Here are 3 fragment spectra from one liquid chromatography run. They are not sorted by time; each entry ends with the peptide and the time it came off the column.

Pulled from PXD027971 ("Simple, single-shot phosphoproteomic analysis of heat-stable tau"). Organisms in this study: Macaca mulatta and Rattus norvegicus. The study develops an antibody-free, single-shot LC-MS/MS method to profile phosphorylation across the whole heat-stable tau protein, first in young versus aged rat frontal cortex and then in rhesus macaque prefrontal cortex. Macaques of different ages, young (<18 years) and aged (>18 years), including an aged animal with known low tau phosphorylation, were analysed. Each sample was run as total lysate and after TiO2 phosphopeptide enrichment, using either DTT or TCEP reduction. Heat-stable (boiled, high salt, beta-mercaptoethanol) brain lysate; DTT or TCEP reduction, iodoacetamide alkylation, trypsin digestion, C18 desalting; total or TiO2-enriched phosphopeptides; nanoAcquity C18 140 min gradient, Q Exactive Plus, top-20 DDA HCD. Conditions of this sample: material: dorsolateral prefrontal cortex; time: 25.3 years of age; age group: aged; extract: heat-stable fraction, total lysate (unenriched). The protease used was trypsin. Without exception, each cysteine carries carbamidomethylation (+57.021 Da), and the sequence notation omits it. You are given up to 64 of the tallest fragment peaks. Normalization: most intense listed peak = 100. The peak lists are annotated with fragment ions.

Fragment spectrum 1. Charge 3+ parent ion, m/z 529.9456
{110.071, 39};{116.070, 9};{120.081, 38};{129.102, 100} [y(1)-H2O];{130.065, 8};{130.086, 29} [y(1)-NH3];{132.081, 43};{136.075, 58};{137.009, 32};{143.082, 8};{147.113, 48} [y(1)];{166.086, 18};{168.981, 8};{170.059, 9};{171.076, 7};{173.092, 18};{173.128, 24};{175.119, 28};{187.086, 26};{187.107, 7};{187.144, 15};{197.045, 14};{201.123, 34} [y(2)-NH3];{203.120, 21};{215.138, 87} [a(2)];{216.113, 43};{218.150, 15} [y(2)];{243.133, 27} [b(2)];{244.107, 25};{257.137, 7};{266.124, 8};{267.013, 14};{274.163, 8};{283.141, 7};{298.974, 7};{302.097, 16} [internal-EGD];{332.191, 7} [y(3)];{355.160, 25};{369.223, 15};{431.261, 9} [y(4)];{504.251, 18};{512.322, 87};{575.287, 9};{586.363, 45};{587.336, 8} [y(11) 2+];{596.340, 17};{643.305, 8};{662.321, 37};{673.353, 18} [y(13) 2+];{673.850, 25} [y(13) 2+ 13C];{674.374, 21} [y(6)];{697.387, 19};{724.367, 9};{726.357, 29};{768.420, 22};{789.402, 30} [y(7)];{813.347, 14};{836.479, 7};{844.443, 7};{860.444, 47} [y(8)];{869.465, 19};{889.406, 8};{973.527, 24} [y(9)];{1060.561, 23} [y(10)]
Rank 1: LEGDLSLADKDVNAK, 99%
Elution time: 76.2 minutes

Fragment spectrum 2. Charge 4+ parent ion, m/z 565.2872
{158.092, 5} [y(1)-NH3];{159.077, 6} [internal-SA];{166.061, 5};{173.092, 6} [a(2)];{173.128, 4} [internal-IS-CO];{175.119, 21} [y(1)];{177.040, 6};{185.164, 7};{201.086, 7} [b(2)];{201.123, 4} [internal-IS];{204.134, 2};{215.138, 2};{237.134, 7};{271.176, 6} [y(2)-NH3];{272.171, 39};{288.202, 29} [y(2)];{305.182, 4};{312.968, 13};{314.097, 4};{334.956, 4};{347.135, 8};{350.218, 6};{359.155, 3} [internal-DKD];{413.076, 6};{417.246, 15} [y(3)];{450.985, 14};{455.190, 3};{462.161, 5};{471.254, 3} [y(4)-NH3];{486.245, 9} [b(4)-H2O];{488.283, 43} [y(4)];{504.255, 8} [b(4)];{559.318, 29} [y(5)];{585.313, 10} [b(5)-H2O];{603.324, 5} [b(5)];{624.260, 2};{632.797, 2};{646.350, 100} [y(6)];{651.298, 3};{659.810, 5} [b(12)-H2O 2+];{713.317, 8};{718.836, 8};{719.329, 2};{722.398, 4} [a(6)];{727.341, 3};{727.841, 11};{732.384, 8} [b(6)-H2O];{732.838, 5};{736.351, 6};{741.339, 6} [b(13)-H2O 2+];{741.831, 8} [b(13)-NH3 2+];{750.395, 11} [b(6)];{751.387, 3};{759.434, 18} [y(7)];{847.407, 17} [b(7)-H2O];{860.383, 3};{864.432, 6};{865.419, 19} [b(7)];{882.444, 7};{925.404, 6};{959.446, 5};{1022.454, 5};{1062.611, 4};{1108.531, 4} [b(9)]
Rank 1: EAFRVFDKDGNGYISAAELR, 99%
Elution time: 144.0 minutes

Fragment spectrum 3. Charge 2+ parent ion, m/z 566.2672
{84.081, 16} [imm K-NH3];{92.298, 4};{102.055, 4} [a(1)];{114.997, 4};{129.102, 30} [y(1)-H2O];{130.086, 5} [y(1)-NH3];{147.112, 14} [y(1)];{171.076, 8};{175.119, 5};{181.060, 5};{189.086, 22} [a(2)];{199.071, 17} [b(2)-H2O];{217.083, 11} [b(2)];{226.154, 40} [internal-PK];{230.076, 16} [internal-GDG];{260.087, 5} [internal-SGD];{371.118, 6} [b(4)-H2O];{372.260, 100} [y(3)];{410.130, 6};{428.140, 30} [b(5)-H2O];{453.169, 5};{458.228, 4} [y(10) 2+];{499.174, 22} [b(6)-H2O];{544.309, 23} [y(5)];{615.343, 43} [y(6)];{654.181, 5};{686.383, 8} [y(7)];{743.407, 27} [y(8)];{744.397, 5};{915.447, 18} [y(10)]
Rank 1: ESGDGAAGDPKK, 99%
Elution time: 17.1 minutes